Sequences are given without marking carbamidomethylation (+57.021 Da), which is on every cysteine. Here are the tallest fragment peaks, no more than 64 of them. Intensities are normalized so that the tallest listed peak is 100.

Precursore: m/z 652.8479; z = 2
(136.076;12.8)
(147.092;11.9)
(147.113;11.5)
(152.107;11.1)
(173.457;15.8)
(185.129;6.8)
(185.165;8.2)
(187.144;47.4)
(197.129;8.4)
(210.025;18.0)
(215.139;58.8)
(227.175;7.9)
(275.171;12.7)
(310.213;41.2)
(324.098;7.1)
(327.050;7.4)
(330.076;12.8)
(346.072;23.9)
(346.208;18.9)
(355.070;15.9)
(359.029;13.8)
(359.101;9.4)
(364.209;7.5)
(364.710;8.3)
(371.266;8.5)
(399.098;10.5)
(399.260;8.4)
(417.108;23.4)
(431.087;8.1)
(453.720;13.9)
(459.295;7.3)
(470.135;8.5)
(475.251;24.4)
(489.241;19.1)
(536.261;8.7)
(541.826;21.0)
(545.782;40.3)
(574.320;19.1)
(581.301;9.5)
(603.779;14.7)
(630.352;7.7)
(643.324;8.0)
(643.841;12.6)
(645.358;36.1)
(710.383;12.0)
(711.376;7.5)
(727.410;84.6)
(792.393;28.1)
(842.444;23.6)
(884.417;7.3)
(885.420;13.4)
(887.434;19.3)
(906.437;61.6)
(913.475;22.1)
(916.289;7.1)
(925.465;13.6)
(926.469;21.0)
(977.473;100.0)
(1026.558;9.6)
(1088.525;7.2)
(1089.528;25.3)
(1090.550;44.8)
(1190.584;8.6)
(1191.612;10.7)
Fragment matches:
147.11 y1 +K
275.17 y3 +GA
346.21 y4 +A
475.25 y5 +E
574.32 y6 +V
645.36 y7 +A
792.39 y8 +M(+15.99)
906.44 y9 +N
453.72 y9²⁺
977.47 y10 +A
489.24 y10²⁺
1090.55 y11 +I
545.78 y11²⁺
1191.61 y12 +T
215.14 b2 +LT
399.26 b4 +IA
913.48 y10-CH4SO
1026.56 y11-CH4SO
197.13 b2-H2O
310.21 b3-H2O
187.14 a2
371.27 a4
643.84 prec-H2O²⁺
185.13 int(IA)
Matches: {"LTIANM(+15.99)AVEAGAK": 0.99}
Modifications: oxidation on M6
Chemical formula: C55H97N15O19S
Theoretical neutral mass: 1303.6806 Da
Share of listed intensity explained: 54%
Backbone bonds with an ion: 11 of 12
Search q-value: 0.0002
Precursor neutral mass: 1303.681 Da

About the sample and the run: Derived from Dehalococcoides mccartyi CBDB1. Urea lysis with freeze/thaw and sonication, DTT/IAA, trypsin digestion, C18 desalting; acetyl-lysine peptides enriched with PTMScan antibody beads; nanoLC C18 100 min gradient, Orbitrap Fusion or Q Exactive HF, HCD data-dependent acquisition. Conditions of this sample: strain: CBDB1; material: cells; medium: carbonate-buffered synthetic medium with acetate, hydrogen and 1,2,3-trichlorobenzene. The enzyme used for digestion was trypsin.